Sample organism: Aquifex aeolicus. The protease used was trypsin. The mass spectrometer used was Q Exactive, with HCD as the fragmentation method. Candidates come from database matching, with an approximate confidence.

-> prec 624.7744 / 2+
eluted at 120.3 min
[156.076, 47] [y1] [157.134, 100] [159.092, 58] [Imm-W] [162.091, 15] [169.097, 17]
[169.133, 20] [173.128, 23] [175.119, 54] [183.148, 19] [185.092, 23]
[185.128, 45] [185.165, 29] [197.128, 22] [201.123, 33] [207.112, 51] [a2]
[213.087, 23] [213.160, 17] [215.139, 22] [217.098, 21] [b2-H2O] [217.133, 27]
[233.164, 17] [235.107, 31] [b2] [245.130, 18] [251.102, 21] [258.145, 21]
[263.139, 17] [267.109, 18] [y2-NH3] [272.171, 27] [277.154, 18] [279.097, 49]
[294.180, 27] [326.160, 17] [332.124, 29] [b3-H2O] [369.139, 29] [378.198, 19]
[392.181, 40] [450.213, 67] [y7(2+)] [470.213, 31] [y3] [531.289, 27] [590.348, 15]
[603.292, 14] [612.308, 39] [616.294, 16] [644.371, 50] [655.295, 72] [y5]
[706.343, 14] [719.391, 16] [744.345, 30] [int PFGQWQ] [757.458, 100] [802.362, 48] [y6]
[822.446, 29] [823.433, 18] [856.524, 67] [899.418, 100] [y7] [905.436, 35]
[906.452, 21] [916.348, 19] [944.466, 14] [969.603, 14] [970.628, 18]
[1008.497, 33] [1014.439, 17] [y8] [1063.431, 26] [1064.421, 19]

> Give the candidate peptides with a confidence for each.
1) FSDPFGQWQH, probability 0.99

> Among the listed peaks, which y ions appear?
y1, y3, y5, y6, y7 and y8.